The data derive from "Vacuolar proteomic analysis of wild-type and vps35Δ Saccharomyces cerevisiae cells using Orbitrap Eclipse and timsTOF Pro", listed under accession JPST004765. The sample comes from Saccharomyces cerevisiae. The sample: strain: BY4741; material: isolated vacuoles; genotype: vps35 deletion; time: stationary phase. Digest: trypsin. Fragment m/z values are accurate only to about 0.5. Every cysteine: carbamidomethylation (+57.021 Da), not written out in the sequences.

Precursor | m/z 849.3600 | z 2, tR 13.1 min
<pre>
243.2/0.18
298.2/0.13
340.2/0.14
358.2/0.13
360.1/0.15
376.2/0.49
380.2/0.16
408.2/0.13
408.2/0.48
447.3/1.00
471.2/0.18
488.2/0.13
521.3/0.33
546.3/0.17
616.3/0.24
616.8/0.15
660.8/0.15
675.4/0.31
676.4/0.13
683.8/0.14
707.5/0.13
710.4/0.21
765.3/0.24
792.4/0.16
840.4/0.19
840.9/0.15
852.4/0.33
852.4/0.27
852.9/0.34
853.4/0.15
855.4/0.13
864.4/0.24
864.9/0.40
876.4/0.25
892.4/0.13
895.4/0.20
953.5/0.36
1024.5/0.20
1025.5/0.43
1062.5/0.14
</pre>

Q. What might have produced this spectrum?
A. DYELDEEEEVAGSGR
Estimated probability: 0.99

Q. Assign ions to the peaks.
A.
y4 376.2
y5 447.3
y6 546.3
y7 675.4
y10 1062.5
y13^2+ 710.4
b3 408.2
b4 521.3
b6 765.3
y4-H2O 358.2
b7-H2O 876.4
a3 380.2
precursor-H2O^2+ 840.4
y7 13C 676.4

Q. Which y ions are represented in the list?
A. y4, y5, y6, y7, y10 and y13.